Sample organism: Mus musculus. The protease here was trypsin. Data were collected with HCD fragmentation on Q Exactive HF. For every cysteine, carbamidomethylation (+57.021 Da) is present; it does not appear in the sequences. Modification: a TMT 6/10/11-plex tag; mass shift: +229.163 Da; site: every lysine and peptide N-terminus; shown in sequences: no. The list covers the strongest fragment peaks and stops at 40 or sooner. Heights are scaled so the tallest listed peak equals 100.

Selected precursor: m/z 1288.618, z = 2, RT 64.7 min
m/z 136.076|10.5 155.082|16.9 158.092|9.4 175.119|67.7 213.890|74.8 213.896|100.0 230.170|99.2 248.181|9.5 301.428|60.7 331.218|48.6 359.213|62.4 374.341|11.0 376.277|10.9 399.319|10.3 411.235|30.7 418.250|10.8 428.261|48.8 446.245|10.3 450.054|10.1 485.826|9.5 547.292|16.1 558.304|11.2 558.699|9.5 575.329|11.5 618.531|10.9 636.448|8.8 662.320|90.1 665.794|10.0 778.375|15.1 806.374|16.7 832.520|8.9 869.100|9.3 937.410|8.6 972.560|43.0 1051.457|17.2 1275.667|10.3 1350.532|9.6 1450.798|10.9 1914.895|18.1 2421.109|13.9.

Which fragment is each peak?
tag ion: 230.170
b4: 662.320
y1: 175.119
b1: 359.213
y4: 428.261
a1: 331.218
y9: 972.560
y4-NH3: 411.235
y18: 1914.895
b8: 1051.457
internal PG: 155.082
b6: 806.374
b3: 547.292
a6: 778.375
y5: 575.329
y5-NH3: 558.304
a2: 418.250
Y immonium: 136.076
b2: 446.245
y12: 1275.667
y1-NH3: 158.092
b7: 937.410

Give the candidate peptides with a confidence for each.
ESTDGSMNSYSSEGNLIFPGVR
Confidence in the match: 99%

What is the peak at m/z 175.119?
mz=175.119; ion=y1; description=the last residue (R), charge 1+

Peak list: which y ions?
y1, y4, y5, y9, y12 and y18.